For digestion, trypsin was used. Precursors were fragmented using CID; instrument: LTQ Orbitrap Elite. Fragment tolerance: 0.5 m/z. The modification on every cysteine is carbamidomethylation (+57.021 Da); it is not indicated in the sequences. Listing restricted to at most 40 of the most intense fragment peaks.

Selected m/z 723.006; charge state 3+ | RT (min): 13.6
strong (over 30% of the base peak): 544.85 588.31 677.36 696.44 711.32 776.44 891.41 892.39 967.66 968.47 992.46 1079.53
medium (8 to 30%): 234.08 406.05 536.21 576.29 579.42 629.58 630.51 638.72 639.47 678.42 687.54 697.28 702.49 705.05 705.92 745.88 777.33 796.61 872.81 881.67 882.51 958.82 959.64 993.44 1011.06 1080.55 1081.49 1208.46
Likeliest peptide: KREENTSNESTDVTK(ac)GDSK
Est. probability: 99%
Monoisotopic mass: 2166.0036 Da; Intensity explained: 75%; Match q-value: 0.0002; Taxon: Homo sapiens
What each peak is:
| m/z | ion |
|---|---|
| 967.66 | b17²⁺ |
| 677.36 | y6 |
| 696.44 | b12²⁺ |
| 891.41 | y8 |
| 992.46 | y9 |
| 776.44 | y7 |
| 544.85 | b9²⁺ |
| 1079.53 | y10 |
| 588.31 | b10²⁺ |
| 892.39 | y8 M+1 |
| 993.44 | y9 M+1 |
| 576.29 | y5 |
| 745.88 | b13²⁺ |
| 881.67 | b15²⁺ |
| 678.42 | y6 M+1 |
| 1080.55 | y10 M+1 |
| 406.05 | y4 |
| 579.42 | b10-H2O²⁺ or y16-H2O³⁺ |
| 796.61 | b14²⁺ |
| 687.54 | b12-H2O²⁺ |
| 777.33 | y7 M+1 |
| 638.72 | b11²⁺ |
| 1011.06 | b18²⁺ or y18-H2O²⁺ |
| 1208.46 | y11 |
| 234.08 | y2 |